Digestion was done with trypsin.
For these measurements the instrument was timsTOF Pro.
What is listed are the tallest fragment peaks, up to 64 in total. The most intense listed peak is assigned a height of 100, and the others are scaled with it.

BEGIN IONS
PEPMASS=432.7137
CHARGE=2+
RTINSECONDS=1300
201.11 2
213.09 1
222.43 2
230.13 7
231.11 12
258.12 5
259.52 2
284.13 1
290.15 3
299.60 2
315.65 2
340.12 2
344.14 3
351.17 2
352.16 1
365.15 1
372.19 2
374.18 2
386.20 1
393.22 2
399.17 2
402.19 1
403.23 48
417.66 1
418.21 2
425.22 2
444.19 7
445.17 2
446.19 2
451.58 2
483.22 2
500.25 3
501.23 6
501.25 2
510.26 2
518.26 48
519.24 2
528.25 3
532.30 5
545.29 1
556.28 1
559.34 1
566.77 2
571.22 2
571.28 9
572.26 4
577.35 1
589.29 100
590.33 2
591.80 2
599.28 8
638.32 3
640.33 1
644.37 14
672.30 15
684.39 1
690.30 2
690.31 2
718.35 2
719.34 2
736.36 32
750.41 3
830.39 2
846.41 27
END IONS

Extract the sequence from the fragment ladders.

Precursor record: m/z 432.7137 | charge 2+ | neutral mass 863.413 Da.

Series: y; read from: C-terminus; start: water plus a proton (19.018):
y2 290.15: +271.13 = a gap consistent with D + R
y3 403.23: +113.08 = L/I
y4 518.26: +115.03 = D
y5 589.29: +71.03 = A
y6 736.36: +147.07 = F
How far from the last y ion to MH+? 128.06 = Q

That gives QFADL<gap 271.13>; these steps do not settle the rest. Any L could be I.

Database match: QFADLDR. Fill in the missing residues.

- DR: calculated 271.128, observed 271.13
Peptide mass: 863.414 Da (calculated).

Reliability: high
Peak labels: {"589.29": "y5", "403.23": "y3", "518.26": "y4", "736.36": "y6", "672.30": "b6-18", "571.28": "y5-18", "444.19": "b4-18", "501.23": "y4-17", "258.12": "b2-18", "290.15": "y2", "690.31": "b6", "719.34": "y6-17", "718.35": "y6-18", "386.20": "y3-17"}